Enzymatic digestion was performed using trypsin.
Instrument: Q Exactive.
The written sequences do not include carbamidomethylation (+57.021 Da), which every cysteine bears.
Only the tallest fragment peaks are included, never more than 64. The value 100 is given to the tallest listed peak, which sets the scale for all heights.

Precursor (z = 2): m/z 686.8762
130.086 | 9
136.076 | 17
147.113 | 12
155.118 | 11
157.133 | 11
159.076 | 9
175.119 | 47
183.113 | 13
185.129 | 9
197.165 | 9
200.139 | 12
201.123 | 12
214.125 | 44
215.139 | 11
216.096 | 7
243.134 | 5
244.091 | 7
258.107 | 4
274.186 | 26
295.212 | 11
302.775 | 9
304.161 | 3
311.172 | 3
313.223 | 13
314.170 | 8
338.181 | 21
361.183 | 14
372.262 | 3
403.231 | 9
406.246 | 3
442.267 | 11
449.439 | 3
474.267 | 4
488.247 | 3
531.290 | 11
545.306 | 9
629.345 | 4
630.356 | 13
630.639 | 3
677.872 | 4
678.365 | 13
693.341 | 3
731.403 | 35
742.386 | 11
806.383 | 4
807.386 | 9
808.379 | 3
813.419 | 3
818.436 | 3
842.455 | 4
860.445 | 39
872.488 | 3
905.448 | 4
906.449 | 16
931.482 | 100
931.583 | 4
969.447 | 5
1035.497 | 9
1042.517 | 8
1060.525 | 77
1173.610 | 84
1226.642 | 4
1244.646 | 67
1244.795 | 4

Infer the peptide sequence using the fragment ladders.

Precursor m/z = 686.8762, charge = 2+, neutral mass = 1371.738 Da.

y series, read from the C-terminus, beginning at water plus a proton (19.018):
y1 175.119: +156.101 = R
y2 274.186: +99.067 = V
y3 403.231: +129.045 = E
y4 531.290: +128.059 = Q
y5 630.356: +99.066 = V
y6 731.403: +101.047 = T
y7 860.445: +129.042 = E
y8 931.482: +71.037 = A
y9 1060.525: +129.043 = E
y10 1173.610: +113.085 = L/I
y11 1244.646: +71.036 = A
Remainder from the last y ion to MH+: 128.10 = K

b series, read from the N-terminus, starting from a proton (1.007):
b2 200.139: +199.132 = a gap that could be A + K
b3 313.223: +113.084 = L/I
b4 442.267: +129.044 = E
b(n) 842.455: +400.188 = an open gap

Assigned peptide KALEAETVQEVR, theoretical mass 1371.736 Da. The mass differences alone cannot distinguish L from I.

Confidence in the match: 0.99
Ions assigned:
- 157.133: int. AL-CO
- 175.119: y1
- 183.113: b2-NH3
- 185.129: int. AL
- 200.139: b2
- 201.123: int. TV
- 215.139: int. LE-CO
- 243.134: int. LE
- 258.107: int. QE
- 274.186: y2
- 295.212: b3-H2O
- 313.223: b3
- 314.170: int. ALE
- 403.231: y3
- 442.267: b4
- 531.290: y4
- 630.356: y5
- 677.872: precursor-H2O++
- 678.365: precursor-NH3++
- 731.403: y6
- 842.455: b8
- 860.445: y7
- 931.482: y8
- 1042.517: y9-H2O
- 1060.525: y9
- 1173.610: y10
- 1226.642: y11-H2O
- 1244.646: y11